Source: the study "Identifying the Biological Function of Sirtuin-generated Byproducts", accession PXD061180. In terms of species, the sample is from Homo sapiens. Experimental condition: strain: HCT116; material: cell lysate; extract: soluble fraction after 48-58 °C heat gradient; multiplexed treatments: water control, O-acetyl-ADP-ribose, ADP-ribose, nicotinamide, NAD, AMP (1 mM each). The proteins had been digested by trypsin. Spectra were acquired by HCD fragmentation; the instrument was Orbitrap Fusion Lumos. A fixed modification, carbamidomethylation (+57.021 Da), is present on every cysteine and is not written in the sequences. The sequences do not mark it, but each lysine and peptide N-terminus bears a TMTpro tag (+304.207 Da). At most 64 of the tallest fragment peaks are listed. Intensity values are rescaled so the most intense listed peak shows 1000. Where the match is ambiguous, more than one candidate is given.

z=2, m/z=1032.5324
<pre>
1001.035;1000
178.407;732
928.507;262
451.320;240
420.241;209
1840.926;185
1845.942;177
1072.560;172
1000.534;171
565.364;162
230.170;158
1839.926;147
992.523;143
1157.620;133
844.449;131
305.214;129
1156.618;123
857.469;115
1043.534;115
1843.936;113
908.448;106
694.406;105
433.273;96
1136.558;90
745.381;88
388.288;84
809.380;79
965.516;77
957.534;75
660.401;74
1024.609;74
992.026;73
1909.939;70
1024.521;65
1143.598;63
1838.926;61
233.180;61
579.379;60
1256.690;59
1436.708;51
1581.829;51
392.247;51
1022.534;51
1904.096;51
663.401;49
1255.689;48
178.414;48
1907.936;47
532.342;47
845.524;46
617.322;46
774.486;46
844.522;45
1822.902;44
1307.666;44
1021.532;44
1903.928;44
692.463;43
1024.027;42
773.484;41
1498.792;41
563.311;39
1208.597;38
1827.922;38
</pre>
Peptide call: DM(ox)NQVLDAYENK (prob. 99%)
Modifications: oxidation on M2 | Calculated mass: 2063.0491 Da | Error: +0.6 ppm | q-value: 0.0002 | Organism: Homo sapiens | Order not shown by the fragments: M2-Q4
Interpreted peaks: 305.214: intact tag, 392.247: a1, 420.241: b1, 451.320: y1, 565.364: y2, 617.322: b3-CH4SO, 694.406: y3, 745.381: b4-CH4SO, 809.380: b4, 844.449: b5-CH4SO, 857.469: y4, 908.448: b5, 928.507: y5, 957.534: b6-CH4SO, 1000.534: precursor-CH4SO 2+, 1021.532: b6, 1022.534: b6 iso1, 1024.027: precursor-NH3 2+, 1024.521: precursor-NH3 2+ iso1, 1043.534: y6, 1072.560: b7-CH4SO, 1136.558: b7, 1143.598: b8-CH4SO, 1156.618: y7, 1157.620: y7 iso1, 1255.689: y8, 1256.690: y8 iso1